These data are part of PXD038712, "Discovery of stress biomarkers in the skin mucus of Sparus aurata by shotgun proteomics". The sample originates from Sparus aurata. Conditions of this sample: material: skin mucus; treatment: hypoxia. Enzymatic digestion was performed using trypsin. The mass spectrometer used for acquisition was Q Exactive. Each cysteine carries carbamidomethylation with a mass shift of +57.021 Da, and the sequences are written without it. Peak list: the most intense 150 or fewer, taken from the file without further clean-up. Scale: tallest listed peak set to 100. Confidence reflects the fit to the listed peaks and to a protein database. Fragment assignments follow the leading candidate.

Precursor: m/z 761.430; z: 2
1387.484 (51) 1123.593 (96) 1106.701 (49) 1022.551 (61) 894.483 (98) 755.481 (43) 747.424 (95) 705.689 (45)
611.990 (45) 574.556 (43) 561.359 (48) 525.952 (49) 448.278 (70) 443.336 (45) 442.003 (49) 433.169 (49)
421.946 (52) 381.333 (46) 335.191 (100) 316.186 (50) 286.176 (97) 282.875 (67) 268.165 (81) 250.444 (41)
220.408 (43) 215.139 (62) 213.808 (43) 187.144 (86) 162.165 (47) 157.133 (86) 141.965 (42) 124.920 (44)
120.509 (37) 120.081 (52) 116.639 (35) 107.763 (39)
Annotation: 335.191: y(3) | 448.278: y(4) | 561.359: y(5) | 747.424: y(7) | 894.483: y(8) | 1022.551: y(9) | 1123.593: y(10) | 286.176: b(3) | 268.165: b(3)-18 | 157.133: a(2) | 187.144: internal-IT-28 | 215.139: internal-IT | 316.186: internal-TLT | 120.081: imm. F
Proposed sequence: AITLTQFADIITSK [0.99]
Calculated monoisotopic mass: 1520.8450 Da
Explained intensity: 52%
Cleavages seen: 8 of 13
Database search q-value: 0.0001
Taxon: Sparus aurata
Order not shown by the fragments: A1-T3, A8-D9, T12-K14